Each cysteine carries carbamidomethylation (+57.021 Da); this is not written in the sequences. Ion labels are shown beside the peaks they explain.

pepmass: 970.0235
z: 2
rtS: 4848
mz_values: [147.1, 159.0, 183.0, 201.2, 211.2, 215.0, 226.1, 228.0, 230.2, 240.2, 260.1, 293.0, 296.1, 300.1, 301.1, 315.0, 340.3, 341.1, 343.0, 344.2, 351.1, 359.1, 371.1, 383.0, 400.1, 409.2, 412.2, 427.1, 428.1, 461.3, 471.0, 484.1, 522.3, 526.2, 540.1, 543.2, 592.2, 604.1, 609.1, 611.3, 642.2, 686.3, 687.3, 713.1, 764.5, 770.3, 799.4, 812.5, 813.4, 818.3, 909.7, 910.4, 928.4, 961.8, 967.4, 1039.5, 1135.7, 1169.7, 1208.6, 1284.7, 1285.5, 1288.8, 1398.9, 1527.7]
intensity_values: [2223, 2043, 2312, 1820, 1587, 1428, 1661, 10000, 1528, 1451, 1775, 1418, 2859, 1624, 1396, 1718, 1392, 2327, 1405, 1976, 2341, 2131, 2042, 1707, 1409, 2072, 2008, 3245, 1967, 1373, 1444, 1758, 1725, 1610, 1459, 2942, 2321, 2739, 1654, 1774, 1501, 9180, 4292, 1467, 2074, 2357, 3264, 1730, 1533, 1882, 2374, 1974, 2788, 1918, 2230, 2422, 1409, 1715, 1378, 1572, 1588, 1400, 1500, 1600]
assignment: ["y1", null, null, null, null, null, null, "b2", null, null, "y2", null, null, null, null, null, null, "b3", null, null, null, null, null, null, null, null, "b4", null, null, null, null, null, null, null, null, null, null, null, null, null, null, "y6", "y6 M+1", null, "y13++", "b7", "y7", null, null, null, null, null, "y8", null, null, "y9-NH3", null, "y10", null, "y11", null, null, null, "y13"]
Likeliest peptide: LNLAENDLQELPSELLK
Est. probability: 0.99
Could also be: none
Elemental formula: C85H143N21O30
Calculated monoisotopic mass: 1938.0310 Da
Mass error: +0.8 ppm
Share of listed intensity explained: 36%
Backbone bonds with an ion: 10 of 16
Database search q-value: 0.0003

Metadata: The protease used was trypsin. Ion dissociation was performed by HCD. Fragments were measured at unit resolution, so match them within 0.5 m/z.